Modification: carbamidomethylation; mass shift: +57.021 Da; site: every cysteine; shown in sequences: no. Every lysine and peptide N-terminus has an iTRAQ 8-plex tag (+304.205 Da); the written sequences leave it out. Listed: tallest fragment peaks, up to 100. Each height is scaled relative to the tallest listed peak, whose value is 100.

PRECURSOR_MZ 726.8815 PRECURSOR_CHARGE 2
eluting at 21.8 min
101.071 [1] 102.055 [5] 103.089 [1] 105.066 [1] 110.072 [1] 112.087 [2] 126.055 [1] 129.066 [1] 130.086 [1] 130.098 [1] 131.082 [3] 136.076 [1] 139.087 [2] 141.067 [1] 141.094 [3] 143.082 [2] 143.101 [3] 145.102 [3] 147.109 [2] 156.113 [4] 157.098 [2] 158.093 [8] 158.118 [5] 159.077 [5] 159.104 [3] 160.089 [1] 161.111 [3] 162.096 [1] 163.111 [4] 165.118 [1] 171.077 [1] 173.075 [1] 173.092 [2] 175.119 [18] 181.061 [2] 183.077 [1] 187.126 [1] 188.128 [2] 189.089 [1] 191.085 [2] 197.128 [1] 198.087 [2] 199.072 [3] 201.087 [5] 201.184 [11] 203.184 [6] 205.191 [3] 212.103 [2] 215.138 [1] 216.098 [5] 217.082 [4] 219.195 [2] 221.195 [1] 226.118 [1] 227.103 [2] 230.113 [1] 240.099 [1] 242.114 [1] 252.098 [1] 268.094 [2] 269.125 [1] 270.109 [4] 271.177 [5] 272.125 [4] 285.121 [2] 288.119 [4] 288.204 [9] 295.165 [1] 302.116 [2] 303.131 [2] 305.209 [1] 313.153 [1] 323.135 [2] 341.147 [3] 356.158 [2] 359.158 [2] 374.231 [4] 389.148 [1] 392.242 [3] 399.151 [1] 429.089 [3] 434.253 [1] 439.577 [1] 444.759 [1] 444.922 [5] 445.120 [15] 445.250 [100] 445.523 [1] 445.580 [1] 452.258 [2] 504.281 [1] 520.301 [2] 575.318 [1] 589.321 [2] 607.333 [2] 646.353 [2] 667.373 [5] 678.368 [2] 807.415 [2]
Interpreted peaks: 175.119 y1+, 288.204 y2+, 504.281 y4+, 575.318 y5+, 646.353 y6+, 392.242 b1+, 520.301 b2+, 607.333 b3+, 678.368 b4+, 807.415 b5+, 158.093 y1-NH3+, 271.177 y2-NH3+, 589.321 b3-H2O+, 101.071 Imm-Q, 102.055 Imm-E, 112.087 Imm-R-NH3, 305.209 tag ion
Top hit: SQSAEAASELR
ID confidence: confident
PTMs: only the fixed ones | Calculated mass: 1451.7523 Da | Share of listed intensity explained: 18% | Cleavages seen: 9 of 10 | Residues whose order the peaks leave open: S8-E9

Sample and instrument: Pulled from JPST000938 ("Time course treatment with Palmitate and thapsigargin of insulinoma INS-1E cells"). Origin (species): Rattus rattus. Sample details: material: INS-1E insulinoma cells; strain: INS-1E. For digestion, trypsin was used. Peptides were fragmented with HCD and the spectra were recorded on LTQ Orbitrap Velos.